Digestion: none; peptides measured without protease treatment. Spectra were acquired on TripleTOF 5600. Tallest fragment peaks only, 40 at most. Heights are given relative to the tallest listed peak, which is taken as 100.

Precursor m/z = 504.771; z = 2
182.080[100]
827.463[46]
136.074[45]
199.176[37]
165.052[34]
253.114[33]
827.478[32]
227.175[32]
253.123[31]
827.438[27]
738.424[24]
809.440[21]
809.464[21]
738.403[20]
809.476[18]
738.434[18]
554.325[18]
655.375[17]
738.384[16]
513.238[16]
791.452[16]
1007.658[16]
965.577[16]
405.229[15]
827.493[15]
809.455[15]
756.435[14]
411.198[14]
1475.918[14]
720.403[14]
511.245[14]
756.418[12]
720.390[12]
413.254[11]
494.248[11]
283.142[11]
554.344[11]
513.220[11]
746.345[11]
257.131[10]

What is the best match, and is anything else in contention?
LLAGQATTAY
Est. probability: 99%

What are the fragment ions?
136.074: Imm-Y | 182.080: y1+ | 199.176: a2+ | 227.175: b2+ | 253.114: y2+ | 554.325: b6+ | 655.375: b7+ | 738.403: b8-H2O+ | 756.418: b8+ | 809.455: b9-H2O+ | 827.463: b9+